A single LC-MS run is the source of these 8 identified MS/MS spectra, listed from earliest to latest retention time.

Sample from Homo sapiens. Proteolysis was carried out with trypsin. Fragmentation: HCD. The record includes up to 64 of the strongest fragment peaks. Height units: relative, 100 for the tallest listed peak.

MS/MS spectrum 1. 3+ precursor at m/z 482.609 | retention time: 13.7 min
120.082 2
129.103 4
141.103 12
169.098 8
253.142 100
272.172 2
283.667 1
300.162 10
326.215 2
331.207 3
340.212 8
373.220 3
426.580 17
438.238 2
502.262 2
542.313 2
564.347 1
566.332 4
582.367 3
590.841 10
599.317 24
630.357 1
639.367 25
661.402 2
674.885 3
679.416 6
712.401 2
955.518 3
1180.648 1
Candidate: PAPPKDKLPETPR
Confidence in the match: 0.99
Modifications: none
Theoretical neutral mass: 1444.8038 Da
Intensity explained: 53%
Backbone bonds with an ion: 10 of 12
From protein: Coiled-coil domain-containing protein 92 (CCDC92, Q53HC0)
Peak identities:
* 272.172 = y2
* 373.220 = y3
* 502.262 = y4
* 599.317 = y5
* 300.162 = y5++
* 712.401 = y6
* 955.518 = y8
* 542.313 = y9++
* 590.841 = y10++
* 639.367 = y11++
* 426.580 = y11+++
* 674.885 = y12++
* 169.098 = b2
* 630.357 = y11-H2O++
* 141.103 = a2
* 438.238 = internal PPKD
* 566.332 = internal PPKDK
* 582.367 = internal PKDKL
* 679.416 = internal PPKDKL

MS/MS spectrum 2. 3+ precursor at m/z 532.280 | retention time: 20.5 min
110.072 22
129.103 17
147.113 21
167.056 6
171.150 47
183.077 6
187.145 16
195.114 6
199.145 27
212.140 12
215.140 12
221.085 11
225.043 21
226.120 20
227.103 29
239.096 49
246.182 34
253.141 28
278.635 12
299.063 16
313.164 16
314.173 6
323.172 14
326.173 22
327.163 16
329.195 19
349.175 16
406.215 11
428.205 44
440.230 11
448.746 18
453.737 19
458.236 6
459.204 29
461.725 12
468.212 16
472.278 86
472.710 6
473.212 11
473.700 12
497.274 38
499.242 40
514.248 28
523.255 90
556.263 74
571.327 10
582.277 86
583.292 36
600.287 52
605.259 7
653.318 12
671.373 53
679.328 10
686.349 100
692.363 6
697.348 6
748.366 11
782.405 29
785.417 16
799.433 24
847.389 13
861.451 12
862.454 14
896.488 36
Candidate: (ac)-IHHATPPQAQPEVK
Confidence in the match: 0.90
Modifications: acetylation on the N-terminus
Theoretical neutral mass: 1593.8263 Da
Intensity explained: 28%
Backbone bonds with an ion: 7 of 13
From protein: Coiled-coil domain-containing protein 92 (CCDC92, Q53HC0)
Peak identities:
* 147.113 = y1
* 246.182 = y2
* 472.278 = y4
* 671.373 = y6
* 799.433 = y7
* 896.488 = y8
* 448.746 = y8++
* 497.274 = y9++
* 129.103 = y1-H2O
* 782.405 = y7-NH3
* 440.230 = y8-NH3++
* 453.737 = b8-H2O++
* 323.172 = internal PPQ
* 326.173 = internal PEV
* 110.072 = H immonium

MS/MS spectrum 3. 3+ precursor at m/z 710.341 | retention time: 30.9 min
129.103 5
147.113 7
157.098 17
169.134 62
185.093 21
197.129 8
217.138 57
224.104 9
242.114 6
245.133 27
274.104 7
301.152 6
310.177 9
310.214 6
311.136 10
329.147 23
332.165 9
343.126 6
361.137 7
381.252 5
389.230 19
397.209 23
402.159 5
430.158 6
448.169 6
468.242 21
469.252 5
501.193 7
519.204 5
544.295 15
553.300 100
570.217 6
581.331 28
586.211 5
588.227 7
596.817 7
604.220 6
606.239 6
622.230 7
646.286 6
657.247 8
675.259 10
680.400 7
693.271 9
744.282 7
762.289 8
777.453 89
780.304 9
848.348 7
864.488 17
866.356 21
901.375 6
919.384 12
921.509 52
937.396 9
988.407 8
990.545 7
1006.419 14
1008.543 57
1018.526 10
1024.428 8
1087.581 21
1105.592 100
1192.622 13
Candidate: LMSSSGTSDASPSGSPVLASYK
Confidence in the match: 0.99
Modifications: none
Theoretical neutral mass: 2127.9994 Da
Intensity explained: 84%
Backbone bonds with an ion: 15 of 21
From protein: Coiled-coil domain-containing protein 92 (CCDC92, Q53HC0)
Peak identities:
* 147.113 = y1
* 310.177 = y2
* 397.209 = y3
* 468.242 = y4
* 581.331 = y5
* 680.400 = y6
* 777.453 = y7
* 389.230 = y7++
* 864.488 = y8
* 921.509 = y9
* 1008.543 = y10
* 1105.592 = y11
* 553.300 = y11++
* 1192.622 = y12
* 596.817 = y12++
* 245.133 = b2
* 332.165 = b3
* 866.356 = b9
* 937.396 = b10
* 1024.428 = b11
* 129.103 = y1-H2O
* 1087.581 = y11-H2O
* 544.295 = y11-H2O++
* 646.286 = b7-H2O
* 848.348 = b9-H2O
* 919.384 = b10-H2O
* 1006.419 = b11-H2O
* 217.138 = a2
* 157.098 = internal SP-CO
* 169.134 = internal PV-CO
* 185.093 = internal SP
* 197.129 = internal PV
* 224.104 = internal PSG-H2O
* 242.114 = internal PSG
* 274.104 = internal SDA
* 310.214 = internal PVL
* 329.147 = internal SPSG
* 361.137 = internal GTSD
* 381.252 = internal PVLA

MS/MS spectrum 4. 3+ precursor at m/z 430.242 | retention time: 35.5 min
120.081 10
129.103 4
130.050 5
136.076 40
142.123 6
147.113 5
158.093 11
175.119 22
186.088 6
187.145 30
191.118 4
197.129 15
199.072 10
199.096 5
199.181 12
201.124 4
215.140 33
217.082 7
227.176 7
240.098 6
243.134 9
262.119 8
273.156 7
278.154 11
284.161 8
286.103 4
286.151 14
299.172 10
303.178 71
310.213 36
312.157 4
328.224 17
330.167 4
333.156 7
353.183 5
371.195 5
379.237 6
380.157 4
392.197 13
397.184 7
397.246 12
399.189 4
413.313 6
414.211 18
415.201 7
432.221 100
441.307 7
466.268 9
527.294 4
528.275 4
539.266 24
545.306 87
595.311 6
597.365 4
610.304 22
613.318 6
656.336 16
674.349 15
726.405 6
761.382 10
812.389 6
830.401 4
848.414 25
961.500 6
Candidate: LTLLSSELEQR
Confidence in the match: 0.99
Modifications: none
Theoretical neutral mass: 1287.7034 Da
Intensity explained: 71%
Backbone bonds with an ion: 9 of 10
From protein: Coiled-coil domain-containing protein 92 (CCDC92, Q53HC0)
Peak identities:
* 175.119 = y1
* 303.178 = y2
* 432.221 = y3
* 545.306 = y4
* 273.156 = y4++
* 674.349 = y5
* 761.382 = y6
* 848.414 = y7
* 961.500 = y8
* 215.140 = b2
* 328.224 = b3
* 441.307 = b4
* 158.093 = y1-NH3
* 286.151 = y2-NH3
* 414.211 = y3-H2O
* 527.294 = y4-H2O
* 528.275 = y4-NH3
* 656.336 = y5-H2O
* 830.401 = y7-H2O
* 197.129 = b2-H2O
* 310.213 = b3-H2O
* 597.365 = b6-H2O
* 726.405 = b7-H2O
* 187.145 = a2
* 413.313 = a4
* 199.072 = internal SE-H2O
* 199.181 = internal LL-CO
* 201.124 = internal LS
* 217.082 = internal SE
* 227.176 = internal LL
* 243.134 = internal EL
* 312.157 = internal SEL-H2O
* 330.167 = internal SEL
* 353.183 = internal LEQ-H2O
* 371.195 = internal LEQ

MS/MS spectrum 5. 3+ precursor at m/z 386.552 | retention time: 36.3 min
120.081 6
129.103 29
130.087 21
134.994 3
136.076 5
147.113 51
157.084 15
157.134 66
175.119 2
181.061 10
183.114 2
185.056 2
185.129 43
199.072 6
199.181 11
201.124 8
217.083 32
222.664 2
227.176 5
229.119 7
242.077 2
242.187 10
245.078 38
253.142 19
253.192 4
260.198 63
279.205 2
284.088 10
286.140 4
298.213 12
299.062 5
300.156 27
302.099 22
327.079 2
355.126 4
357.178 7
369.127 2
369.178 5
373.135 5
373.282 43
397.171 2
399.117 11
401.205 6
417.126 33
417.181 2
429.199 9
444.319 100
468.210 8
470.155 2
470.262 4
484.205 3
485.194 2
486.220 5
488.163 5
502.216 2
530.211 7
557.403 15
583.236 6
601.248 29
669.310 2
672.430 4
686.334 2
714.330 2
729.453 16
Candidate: ALDEGDIALLK
Confidence in the match: 0.99
Modifications: none
Theoretical neutral mass: 1156.6340 Da
Intensity explained: 84%
Backbone bonds with an ion: 9 of 10
From protein: 26S proteasome regulatory subunit 7 (PSMC2, P35998)
Peak identities:
* 147.113 = y1
* 260.198 = y2
* 373.282 = y3
* 444.319 = y4
* 222.664 = y4++
* 557.403 = y5
* 279.205 = y5++
* 672.430 = y6
* 729.453 = y7
* 185.129 = b2
* 300.156 = b3
* 429.199 = b4
* 486.220 = b5
* 601.248 = b6
* 714.330 = b7
* 129.103 = y1-H2O
* 130.087 = y1-NH3
* 242.187 = y2-H2O
* 468.210 = b5-H2O
* 583.236 = b6-H2O
* 157.134 = a2
* 401.205 = a4
* 686.334 = a7
* 199.181 = internal LL-CO
* 201.124 = internal LD-CO
* 217.083 = internal DE-CO
* 227.176 = internal LL
* 229.119 = internal LD
* 245.078 = internal DE
* 284.088 = internal DEG-H2O
* 286.140 = internal GDI
* 298.213 = internal IAL
* 302.099 = internal DEG
* 357.178 = internal GDIA
* 417.126 = internal DEGD

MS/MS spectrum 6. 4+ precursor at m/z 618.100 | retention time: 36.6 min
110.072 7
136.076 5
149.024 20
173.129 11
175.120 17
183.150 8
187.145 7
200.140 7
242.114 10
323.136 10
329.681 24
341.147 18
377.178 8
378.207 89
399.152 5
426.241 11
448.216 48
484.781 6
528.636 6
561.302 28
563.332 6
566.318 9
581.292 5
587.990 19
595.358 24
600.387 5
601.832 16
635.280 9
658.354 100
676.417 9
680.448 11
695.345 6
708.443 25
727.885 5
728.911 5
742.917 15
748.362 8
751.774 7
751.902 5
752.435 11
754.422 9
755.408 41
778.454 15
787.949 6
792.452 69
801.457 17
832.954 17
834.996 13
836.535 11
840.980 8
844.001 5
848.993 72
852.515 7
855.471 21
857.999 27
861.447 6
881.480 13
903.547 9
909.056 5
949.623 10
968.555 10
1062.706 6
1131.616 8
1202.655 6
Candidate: ESAEVHLIKERPLVIPPIASDR
Confidence in the match: 0.90
Modifications: none
Theoretical neutral mass: 2468.3751 Da
Intensity explained: 60%
Backbone bonds with an ion: 10 of 21
From protein: Coiled-coil domain-containing protein 92 (CCDC92, Q53HC0)
Peak identities:
* 175.120 = y1
* 377.178 = y3
* 448.216 = y4
* 561.302 = y5
* 658.354 = y6
* 329.681 = y6++
* 755.408 = y7
* 378.207 = y7++
* 852.515 = y15++
* 909.056 = y16++
* 751.774 = y20+++
* 801.457 = b14++
* 857.999 = b15++
* 426.241 = y8-NH3++
* 844.001 = y15-NH3++
* 399.152 = b4-H2O
* 635.280 = b6-H2O
* 748.362 = b7-H2O
* 861.447 = b8-H2O
* 742.917 = b13-H2O++
* 792.452 = b14-H2O++
* 848.993 = b15-H2O++
* 581.292 = internal PPIASD
* 110.072 = H immonium

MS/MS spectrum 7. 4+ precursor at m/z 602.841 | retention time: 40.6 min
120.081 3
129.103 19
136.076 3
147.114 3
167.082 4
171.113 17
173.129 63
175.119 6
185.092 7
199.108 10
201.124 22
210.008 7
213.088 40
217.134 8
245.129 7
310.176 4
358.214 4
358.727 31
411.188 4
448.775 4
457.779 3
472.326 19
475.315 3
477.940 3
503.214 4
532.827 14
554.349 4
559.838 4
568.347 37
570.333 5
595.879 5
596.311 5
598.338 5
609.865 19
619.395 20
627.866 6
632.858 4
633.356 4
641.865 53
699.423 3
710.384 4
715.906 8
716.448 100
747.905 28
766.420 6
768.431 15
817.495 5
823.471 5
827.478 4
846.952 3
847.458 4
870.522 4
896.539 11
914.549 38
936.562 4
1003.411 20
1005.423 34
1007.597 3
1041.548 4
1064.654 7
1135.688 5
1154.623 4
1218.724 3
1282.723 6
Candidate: KLLLREPVDAM(ox)PDPTPFLLAR
Confidence in the match: 0.99
Modifications: oxidation on M11
Theoretical neutral mass: 2407.3297 Da
Intensity explained: 64%
Backbone bonds with an ion: 10 of 20
From protein: Coiled-coil domain-containing protein 92 (CCDC92, Q53HC0)
Peak identities:
* 175.119 = y1
* 472.326 = y4
* 619.395 = y5
* 716.448 = y6
* 358.727 = y6++
* 817.495 = y7
* 914.549 = y8
* 457.779 = y8++
* 475.315 = b8++
* 1064.654 = b9
* 532.827 = b9++
* 1135.688 = b10
* 568.347 = b10++
* 1282.723 = b11
* 641.865 = b11++
* 747.905 = b13++
* 846.952 = b15++
* 699.423 = y6-NH3
* 896.539 = y8-H2O
* 448.775 = y8-H2O++
* 559.838 = b10-NH3++
* 1218.724 = b11-CH4SO
* 632.858 = b11-H2O++
* 633.356 = b11-NH3++
* 598.338 = prec-H2O++++
* 171.113 = internal PT-CO
* 185.092 = internal PD-CO
* 199.108 = internal PT
* 213.088 = internal PD
* 217.134 = internal PF-CO
* 245.129 = internal PF
* 358.214 = internal PFL
* 411.188 = internal PDPT
* 120.081 = F immonium
* 847.458 = b15++ M+1

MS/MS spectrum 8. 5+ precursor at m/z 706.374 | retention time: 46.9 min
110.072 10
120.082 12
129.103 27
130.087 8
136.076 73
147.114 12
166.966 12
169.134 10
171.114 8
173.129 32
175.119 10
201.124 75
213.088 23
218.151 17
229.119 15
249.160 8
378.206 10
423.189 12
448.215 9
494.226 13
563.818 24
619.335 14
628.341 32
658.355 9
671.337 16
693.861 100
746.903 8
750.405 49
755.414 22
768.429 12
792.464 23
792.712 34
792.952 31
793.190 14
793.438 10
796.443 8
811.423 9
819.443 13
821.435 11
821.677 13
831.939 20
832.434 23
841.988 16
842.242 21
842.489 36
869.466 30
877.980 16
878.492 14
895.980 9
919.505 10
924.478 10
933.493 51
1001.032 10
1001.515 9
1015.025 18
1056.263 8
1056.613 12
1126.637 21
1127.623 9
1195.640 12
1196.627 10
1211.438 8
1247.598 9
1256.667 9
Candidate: DIQTNVYIKHPVSLEQYLMEGSYNKVFLAK
Confidence in the match: 0.90
Modifications: none
Theoretical neutral mass: 3526.8170 Da
Intensity explained: 54%
Backbone bonds with an ion: 10 of 29
From protein: 26S proteasome non-ATPase regulatory subunit 8 (PSMD8, P48556)
Peak identities:
* 147.114 = y1
* 218.151 = y2
* 1126.637 = y10
* 563.818 = y10++
* 628.341 = y11++
* 693.861 = y12++
* 750.405 = y13++
* 831.939 = y14++
* 229.119 = b2
* 671.337 = b6
* 869.466 = b15++
* 933.493 = b16++
* 1015.025 = b17++
* 129.103 = y1-H2O
* 130.087 = y1-NH3
* 619.335 = y11-H2O++
* 796.443 = b14-NH3++
* 924.478 = b16-H2O++
* 201.124 = a2
* 110.072 = H immonium
* 120.082 = F immonium
* 136.076 = Y immonium
* 832.434 = y14++ M+1